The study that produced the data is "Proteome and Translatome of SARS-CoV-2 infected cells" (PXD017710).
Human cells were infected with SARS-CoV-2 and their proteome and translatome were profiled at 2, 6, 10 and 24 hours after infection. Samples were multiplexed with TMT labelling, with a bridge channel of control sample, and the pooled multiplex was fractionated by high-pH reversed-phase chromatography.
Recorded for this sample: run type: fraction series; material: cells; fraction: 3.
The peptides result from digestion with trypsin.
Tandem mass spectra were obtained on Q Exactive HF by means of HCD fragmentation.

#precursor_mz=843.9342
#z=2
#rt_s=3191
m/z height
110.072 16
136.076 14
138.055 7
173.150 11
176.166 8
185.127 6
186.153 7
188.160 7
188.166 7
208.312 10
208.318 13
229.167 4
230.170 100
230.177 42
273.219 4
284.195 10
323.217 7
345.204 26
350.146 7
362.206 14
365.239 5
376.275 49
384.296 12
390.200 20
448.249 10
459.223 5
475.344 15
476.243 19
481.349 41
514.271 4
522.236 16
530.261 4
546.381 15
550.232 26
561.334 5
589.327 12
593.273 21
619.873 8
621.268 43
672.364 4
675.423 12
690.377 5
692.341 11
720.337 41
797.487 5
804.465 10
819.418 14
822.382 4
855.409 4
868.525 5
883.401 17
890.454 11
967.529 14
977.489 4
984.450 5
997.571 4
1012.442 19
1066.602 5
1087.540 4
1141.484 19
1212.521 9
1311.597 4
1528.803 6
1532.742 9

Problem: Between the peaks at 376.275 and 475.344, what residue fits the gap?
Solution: Observed 99.069, residue mass 99.068, matched to valine (V).

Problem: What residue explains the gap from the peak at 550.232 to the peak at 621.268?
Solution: A residue mass of 71.037, that of alanine (A), matches the observed gap of 71.036.

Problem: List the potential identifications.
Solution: [+229.1629]-C[+57.0215]C[+57.0215]AVYEEAVK[+229.1629] - near certain

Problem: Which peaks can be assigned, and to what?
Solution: Imm-Y = 136.076; intact tag = 230.170; a1 = 362.206; y1 = 376.275; b1 = 390.200; y2 = 475.344; a2 = 522.236; y3 = 546.381; b2 = 550.232; a3 = 593.273; b3 = 621.268; y4 = 675.423; a4 = 692.341; b4 = 720.337; y5 = 804.465; a5 = 855.409; b5 = 883.401; y6 = 967.529; a6 = 984.450; b6 = 1012.442; y7 = 1066.602; b7 = 1141.484; b8 = 1212.521; b9 = 1311.597